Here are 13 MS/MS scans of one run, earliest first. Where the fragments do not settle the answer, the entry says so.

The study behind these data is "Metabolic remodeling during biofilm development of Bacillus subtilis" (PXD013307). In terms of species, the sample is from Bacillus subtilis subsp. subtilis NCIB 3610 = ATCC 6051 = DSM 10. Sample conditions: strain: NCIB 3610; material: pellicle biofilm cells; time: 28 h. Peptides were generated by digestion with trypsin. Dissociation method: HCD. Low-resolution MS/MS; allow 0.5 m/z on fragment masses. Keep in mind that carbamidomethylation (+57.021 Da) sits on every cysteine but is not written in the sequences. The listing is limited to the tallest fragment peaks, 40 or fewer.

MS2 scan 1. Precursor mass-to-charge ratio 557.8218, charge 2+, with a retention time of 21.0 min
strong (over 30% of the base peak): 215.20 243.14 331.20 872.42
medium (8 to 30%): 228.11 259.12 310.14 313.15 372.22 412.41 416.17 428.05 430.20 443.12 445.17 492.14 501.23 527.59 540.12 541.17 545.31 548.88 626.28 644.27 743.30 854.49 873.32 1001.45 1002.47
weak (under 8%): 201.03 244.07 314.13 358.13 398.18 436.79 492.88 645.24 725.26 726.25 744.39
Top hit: IEEVVEK[Butyryl]AK
Confidence: 0.85
Alternatives: other - 0.15
Identified fragments: 416.17 (y3), 545.31 (y4), 644.27 (y5), 743.30 (y6), 872.42 (y7), 436.79 (y7^2+), 1001.45 (y8), 501.23 (y8^2+), 243.14 (b2), 201.03 (y2-NH3), 398.18 (y3-H2O), 626.28 (y5-H2O), 725.26 (y6-H2O), 726.25 (y6-NH3), 854.49 (y7-H2O), 215.20 (a2), 372.22 (b3 or y6^2+), 548.88 (prec-H2O^2+), 645.24 (y5 iso1), 744.39 (y6 iso1), 873.32 (y7 iso1), 1002.47 (y8 iso1)

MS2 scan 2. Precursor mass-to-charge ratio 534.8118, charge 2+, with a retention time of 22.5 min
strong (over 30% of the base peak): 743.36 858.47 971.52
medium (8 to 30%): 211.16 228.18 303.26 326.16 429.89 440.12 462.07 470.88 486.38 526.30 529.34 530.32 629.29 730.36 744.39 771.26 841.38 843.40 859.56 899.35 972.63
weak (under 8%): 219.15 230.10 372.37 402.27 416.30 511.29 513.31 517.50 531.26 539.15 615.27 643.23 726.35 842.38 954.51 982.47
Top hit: PLDNVNIRK
Confidence: 0.99
Identified fragments: 303.26 (y2), 416.30 (y3), 530.32 (y4), 629.29 (y5), 743.36 (y6), 372.37 (y6^2+), 858.47 (y7), 429.89 (y7^2+), 971.52 (y8), 486.38 (y8^2+), 211.16 (b2), 326.16 (b3), 440.12 (b4), 539.15 (b5), 513.31 (y4-NH3), 726.35 (y6-NH3), 841.38 (y7-NH3), 954.51 (y8-NH3), 511.29 (a5), 531.26 (y4 iso1), 744.39 (y6 iso1), 842.38 (y7-NH3 iso1), 859.56 (y7 iso1), 972.63 (y8 iso1)

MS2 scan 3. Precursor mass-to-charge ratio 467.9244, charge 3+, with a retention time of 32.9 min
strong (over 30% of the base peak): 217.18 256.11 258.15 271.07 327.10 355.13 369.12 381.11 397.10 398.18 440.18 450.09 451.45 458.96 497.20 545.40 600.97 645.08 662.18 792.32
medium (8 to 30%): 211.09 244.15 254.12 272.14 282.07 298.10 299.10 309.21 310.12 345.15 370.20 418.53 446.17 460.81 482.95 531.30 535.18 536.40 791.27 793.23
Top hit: IAQAVQEMWK[Butyryl]K
Confidence: 0.35
Alternatives: LAQAVQEMWK[Butyryl]K - 0.35; IAQAVQEMWKK[Butyryl] - 0.15; other - 0.15
Identified fragments (best match): 345.15 (y2), 531.30 (y3), 662.18 (y4), 791.27 (y5), 545.40 (y8^2+), 645.08 (y10^2+), 536.40 (y8-H2O^2+)

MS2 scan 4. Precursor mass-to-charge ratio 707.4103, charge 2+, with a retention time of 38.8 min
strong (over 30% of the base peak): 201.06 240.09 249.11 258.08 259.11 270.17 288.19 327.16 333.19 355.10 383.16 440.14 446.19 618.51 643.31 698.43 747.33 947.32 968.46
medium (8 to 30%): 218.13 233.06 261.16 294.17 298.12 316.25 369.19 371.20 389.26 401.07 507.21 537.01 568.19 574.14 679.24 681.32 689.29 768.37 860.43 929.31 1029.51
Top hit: AESILQK[Butyryl]GAIWK
Confidence: 0.85
Alternatives: other - 0.15
Identified fragments: 333.19 (y2), 446.19 (y3), 574.14 (y5), 507.21 (y8^2+), 201.06 (b2), 288.19 (b3), 401.07 (b4), 968.46 (b9), 383.16 (b4-H2O), 698.43 (prec-H2O^2+)

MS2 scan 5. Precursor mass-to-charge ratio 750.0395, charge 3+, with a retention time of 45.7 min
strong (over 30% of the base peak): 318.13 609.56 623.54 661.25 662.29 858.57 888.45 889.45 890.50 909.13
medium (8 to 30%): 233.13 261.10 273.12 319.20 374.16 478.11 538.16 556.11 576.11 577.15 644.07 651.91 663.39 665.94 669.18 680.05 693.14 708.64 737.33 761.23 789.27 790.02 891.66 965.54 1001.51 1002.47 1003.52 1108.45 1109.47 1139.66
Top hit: FIKDKFGESSNFGEGGTEAVK picked at isotope +1
Confidence: 0.75
Alternatives: other - 0.25
Identified fragments: 661.25 (y7), 1108.45 (y11), 261.10 (b2), 965.54 (b8), 1139.66 (b10), 1001.51 (b19^2+), 761.23 (b6-H2O), 233.13 (a2), 1109.47 (y11 iso1)

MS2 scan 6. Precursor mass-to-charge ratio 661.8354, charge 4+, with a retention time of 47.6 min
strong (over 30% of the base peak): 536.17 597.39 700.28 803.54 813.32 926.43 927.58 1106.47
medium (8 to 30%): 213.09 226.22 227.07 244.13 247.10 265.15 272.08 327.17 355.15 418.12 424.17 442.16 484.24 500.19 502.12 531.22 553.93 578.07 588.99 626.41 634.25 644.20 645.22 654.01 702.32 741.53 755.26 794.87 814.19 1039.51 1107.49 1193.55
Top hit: DK[Butyryl]GDVDLLIPSSVEPHDWEPTPK
Confidence: 0.30
Alternatives: other - 0.70
Identified fragments: 244.13 (y2), 442.16 (y4), 1106.47 (y9), 553.93 (y9^2+), 755.26 (y13^2+), 803.54 (y14^2+), 536.17 (y14^3+), 700.28 (b6), 813.32 (b7), 926.43 (b8), 1039.51 (b9), 327.17 (y3-H2O), 424.17 (y4-H2O), 702.32 (y12-H2O^2+), 814.19 (b7 iso1), 927.58 (b8 iso1), 1107.49 (y9 iso1)

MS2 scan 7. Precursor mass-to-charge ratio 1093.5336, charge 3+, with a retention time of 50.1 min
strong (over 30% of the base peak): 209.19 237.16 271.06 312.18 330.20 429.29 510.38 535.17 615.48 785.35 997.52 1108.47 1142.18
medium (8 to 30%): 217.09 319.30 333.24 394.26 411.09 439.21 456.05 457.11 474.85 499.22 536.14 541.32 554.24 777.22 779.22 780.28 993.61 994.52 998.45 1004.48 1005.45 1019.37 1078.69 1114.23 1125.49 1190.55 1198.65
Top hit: HVSMELGGHAPLIVDEDADIDLAVEQAM[Oxidation]ASK picked at isotope +1
Confidence: 0.45
Alternatives: other - 0.55
Identified fragments: 780.28 (y7), 237.16 (b2), 474.85 (b9^2+), 1019.37 (b10), 510.38 (b10^2+), 615.48 (b12^2+), 779.22 (b15^2+), 1108.47 (b21^2+), 217.09 (y2-NH3), 209.19 (a2)

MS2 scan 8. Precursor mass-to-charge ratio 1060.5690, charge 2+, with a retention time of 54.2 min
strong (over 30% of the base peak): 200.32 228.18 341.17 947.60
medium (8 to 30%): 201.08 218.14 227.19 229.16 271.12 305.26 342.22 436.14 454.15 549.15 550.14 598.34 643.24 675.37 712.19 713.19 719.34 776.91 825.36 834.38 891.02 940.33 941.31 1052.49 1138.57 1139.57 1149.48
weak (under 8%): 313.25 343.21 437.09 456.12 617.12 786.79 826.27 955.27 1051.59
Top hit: NIILDDANLK[Butyryl]DLYLMSAK
Confidence: 0.85
Alternatives: other - 0.15
Identified fragments: 218.14 (y2), 305.26 (y3), 549.15 (y5), 712.19 (y6), 825.36 (y7), 940.33 (y8), 1138.57 (y9), 228.18 (b2), 341.17 (b3), 454.15 (b4), 313.25 (a3), 200.32 (a2 or y2-H2O), 436.14 (y4 or b4-H2O), 1051.59 (prec-H2O^2+), 941.31 (y8 iso1)

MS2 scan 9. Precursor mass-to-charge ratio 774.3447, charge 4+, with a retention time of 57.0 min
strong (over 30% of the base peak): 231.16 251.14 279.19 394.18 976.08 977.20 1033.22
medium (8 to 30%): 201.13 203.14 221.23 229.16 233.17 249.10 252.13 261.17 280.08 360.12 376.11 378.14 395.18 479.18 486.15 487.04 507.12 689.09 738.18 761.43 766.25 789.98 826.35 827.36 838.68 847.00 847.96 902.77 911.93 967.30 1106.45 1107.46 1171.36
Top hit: DYDIFTEFIEENGHIFCHPN[Deamidated]EPQNK
Confidence: 0.40
Alternatives: DYDIFTEFIEEN[Deamidated]GHIFCHPNEPQNK - 0.35; DYDIFTEFIEENGHIFCHPNEPQ[Deamidated]NK - 0.10; other - 0.15
Same sequence; the site is what is uncertain.
Identified fragments (best match): 261.17 (y2), 486.15 (y4), 761.43 (y12^2+), 789.98 (y13^2+), 976.08 (y16^2+), 279.19 (b2), 394.18 (b3), 507.12 (b4), 1107.46 (y9-NH3), 376.11 (b3-H2O), 251.14 (a2), 479.18 (a4), 847.00 (y14^2+ or b14-H2O^2+), 1106.45 (y9-H2O or y18^2+), 395.18 (b3 iso1), 487.04 (y4 iso1)

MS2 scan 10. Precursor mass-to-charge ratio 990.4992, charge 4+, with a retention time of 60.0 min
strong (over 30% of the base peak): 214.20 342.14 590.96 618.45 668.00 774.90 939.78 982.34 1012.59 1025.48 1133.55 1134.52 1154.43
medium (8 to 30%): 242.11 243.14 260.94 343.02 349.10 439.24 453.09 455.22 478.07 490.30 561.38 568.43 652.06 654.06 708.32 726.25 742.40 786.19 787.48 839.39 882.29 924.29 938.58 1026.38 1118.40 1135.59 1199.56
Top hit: LM[Oxidation]NAGIRPHN[Deamidated]NVVDITNFVLLEYGQPLHAFDYDR
Confidence: 0.15
Alternatives: LM[Oxidation]N[Deamidated]AGIRPHNNVVDITNFVLLEYGQPLHAFDYDR - 0.15; LM[Oxidation]NAGIRPHNN[Deamidated]VVDITNFVLLEYGQPLHAFDYDR - 0.05; other - 0.65
Same sequence; the site is what is uncertain.
Identified fragments (best match): 453.09 (y3), 568.43 (y4), 786.19 (y6), 1133.55 (y9), 260.94 (b2), 561.38 (b10^2+), 618.45 (b11^2+), 668.00 (b12^2+), 774.90 (b14^2+), 882.29 (b16^2+), 1012.59 (b18^2+), 1118.40 (b20^2+), 243.14 (b2-H2O)

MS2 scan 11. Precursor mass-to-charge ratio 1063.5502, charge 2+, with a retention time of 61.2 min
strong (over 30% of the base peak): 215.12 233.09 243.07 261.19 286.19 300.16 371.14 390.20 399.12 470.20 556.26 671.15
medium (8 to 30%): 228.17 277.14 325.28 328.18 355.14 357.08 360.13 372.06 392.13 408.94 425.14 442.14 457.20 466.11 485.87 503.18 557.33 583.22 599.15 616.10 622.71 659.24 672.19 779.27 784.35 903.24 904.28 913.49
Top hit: AIDVALEQPYLEIN[Deamidated]SFFR
Confidence: 0.40
Alternatives: other - 0.60
Identified fragments: 556.26 (y4), 671.15 (y5), 784.35 (y6), 913.49 (y7), 300.16 (b3), 399.12 (b4), 470.20 (b5), 583.22 (b6), 371.14 (a4), 442.14 (a5), 557.33 (y4 iso1), 672.19 (y5 iso1)

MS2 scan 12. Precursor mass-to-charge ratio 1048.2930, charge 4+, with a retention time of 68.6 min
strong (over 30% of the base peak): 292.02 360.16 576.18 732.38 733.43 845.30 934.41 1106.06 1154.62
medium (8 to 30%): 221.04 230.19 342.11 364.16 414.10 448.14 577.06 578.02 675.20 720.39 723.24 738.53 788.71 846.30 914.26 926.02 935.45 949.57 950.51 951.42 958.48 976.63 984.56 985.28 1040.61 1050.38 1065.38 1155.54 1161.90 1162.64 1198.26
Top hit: GYAVGQFNLNNLEFTQAILQAAEEEK[Butyryl]SPVILGVSEGAGR
Confidence: 0.30
Alternatives: other - 0.70
Identified fragments: 360.16 (y4), 675.20 (y7), 732.38 (y8), 845.30 (y9), 958.48 (y10), 1154.62 (y12), 720.39 (y14^2+), 949.57 (y18^2+), 985.28 (y19^2+), 1106.06 (y21^2+), 1161.90 (y22^2+), 221.04 (b2), 292.02 (b3), 448.14 (b5), 723.24 (b7), 934.41 (b17^2+), 342.11 (y4-H2O), 576.18 (y6 or b6), 733.43 (y8 iso1), 846.30 (y9 iso1), 1155.54 (y12 iso1)

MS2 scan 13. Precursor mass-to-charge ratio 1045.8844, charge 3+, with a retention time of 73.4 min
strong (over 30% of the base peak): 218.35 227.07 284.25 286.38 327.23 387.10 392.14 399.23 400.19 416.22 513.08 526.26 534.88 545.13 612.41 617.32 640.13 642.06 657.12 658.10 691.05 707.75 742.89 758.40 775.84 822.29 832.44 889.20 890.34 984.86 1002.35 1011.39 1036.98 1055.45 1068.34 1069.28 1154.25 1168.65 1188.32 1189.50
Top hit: AIDREQEILVNVADIVSNVYAM[Oxidation]ESAVLR picked at isotope +2
Confidence: 0.30
Alternatives: other - 0.70
Identified fragments: 387.10 (y3), 545.13 (y5), 1055.45 (y9), 1154.25 (y10), 1068.34 (b9), 534.88 (b9^2+), 1069.28 (b9 iso1)